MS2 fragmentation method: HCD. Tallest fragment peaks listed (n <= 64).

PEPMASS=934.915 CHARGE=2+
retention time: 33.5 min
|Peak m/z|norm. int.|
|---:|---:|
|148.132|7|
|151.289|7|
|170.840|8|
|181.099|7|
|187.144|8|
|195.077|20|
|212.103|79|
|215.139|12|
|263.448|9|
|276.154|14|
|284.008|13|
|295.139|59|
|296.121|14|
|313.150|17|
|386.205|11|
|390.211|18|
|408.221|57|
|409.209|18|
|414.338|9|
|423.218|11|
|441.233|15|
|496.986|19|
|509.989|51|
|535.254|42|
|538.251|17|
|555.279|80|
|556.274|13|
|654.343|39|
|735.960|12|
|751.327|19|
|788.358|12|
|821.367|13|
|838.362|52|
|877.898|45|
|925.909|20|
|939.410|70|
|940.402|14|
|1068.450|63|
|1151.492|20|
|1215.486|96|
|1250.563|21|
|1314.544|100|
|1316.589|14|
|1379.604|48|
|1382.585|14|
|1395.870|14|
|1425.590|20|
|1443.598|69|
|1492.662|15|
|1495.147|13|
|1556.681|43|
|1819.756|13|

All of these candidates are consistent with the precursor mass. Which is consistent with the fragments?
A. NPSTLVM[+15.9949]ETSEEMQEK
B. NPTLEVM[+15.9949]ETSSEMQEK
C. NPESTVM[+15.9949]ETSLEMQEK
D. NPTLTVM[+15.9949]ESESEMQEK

The answer is B.

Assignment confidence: 99%
What each peak is: 1314.544 y11, 1215.486 y10, 555.279 b5, 212.103 b2, 939.410 y8, 1443.598 y12, 1068.450 y9, 295.139 b3-H2O, 408.221 b4-H2O, 838.362 y7, 1379.604 y12-CH4SO, 877.898 y15^2+, 1556.681 y13, 535.254 y4, 654.343 b6, 1250.563 y11-CH4SO, 1425.590 y12-H2O, 925.909 precursor-H2O^2+, 195.077 b2-NH3, 1151.492 y10-CH4SO, 751.327 y6, 409.209 b4-NH3, 313.150 b3, 538.251 b5-NH3, 441.233 int PTLE, 296.121 b3-NH3, 276.154 y2, 215.139 int TL, 386.205 y3-H2O, 187.144 int TL-CO